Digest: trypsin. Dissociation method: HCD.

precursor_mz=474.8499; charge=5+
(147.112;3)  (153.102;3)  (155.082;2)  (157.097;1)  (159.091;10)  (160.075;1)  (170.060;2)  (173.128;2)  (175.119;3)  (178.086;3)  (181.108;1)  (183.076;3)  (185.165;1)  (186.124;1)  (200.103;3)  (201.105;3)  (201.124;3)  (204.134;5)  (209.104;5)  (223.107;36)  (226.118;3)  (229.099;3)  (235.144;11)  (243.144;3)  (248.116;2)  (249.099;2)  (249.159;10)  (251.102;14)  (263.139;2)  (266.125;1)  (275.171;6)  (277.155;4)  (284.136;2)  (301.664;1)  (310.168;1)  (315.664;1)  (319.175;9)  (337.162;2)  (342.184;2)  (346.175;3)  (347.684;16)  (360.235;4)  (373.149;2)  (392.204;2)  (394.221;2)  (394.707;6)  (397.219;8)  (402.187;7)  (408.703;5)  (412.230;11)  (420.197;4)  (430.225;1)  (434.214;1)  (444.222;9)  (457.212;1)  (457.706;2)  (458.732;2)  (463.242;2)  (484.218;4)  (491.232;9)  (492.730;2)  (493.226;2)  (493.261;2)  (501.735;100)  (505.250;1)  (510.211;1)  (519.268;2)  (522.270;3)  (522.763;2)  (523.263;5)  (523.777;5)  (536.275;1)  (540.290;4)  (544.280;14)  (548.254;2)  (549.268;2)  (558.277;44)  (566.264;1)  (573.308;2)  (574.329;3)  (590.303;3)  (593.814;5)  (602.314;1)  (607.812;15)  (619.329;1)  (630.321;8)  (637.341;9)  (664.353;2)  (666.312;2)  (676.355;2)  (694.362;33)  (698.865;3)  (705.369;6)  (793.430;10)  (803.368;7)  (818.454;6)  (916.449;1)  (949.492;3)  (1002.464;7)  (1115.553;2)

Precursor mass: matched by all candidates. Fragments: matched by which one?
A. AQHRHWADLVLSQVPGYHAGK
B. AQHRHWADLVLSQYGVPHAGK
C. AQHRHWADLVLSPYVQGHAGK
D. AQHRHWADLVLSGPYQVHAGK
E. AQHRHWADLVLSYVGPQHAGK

Choice E (AQHRHWADLVLSYVGPQHAGK). Matches (b and y ions) = 18 for A, 18 for B, 19 for C, 18 for D and 25 for E.

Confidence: 0.99
Peak assignments: [(147.112, "y1"), (155.082, "int(GP)"), (157.097, "int(VG)"), (159.091, "immonium W"), (173.128, "int(LS-CO)"), (181.108, "int(HA-CO)"), (183.076, "b2-NH3"), (186.124, "y2-H2O"), (200.103, "b2"), (201.124, "int(LS)"), (204.134, "y2"), (209.104, "int(HA)"), (223.107, "int(SY-CO)"), (226.118, "int(PQ)"), (235.144, "int(YV-CO)"), (251.102, "int(SY)"), (263.139, "int(YV)"), (266.125, "int(QH)"), (275.171, "y3"), (315.664, "b5^2"), (319.175, "y6^2"), (337.162, "b3"), (347.684, "y7^2"), (373.149, "int(WAD)"), (394.221, "y4-H2O"), (397.219, "y8^2"), (408.703, "b6^2"), (412.230, "y4"), (420.197, "int(GPQH)"), (434.214, "int(PQHA)"), (444.222, "b7^2"), (491.232, "int(PQHAG)"), (492.730, "b8-H2O^2"), (493.226, "b8-NH3^2"), (493.261, "b4"), (501.735, "b8^2"), (510.211, "int(HWAD)"), (522.270, "y10^2"), (523.263, "y5-NH3"), (540.290, "y5"), (549.268, "b9-H2O^2"), (558.277, "b9^2"), (607.812, "b10^2"), (630.321, "b5"), (637.341, "y6"), (664.353, "b11^2"), (694.362, "y7"), (698.865, "b12-H2O^2"), (793.430, "y8"), (1002.464, "b8"), (1115.553, "b9")]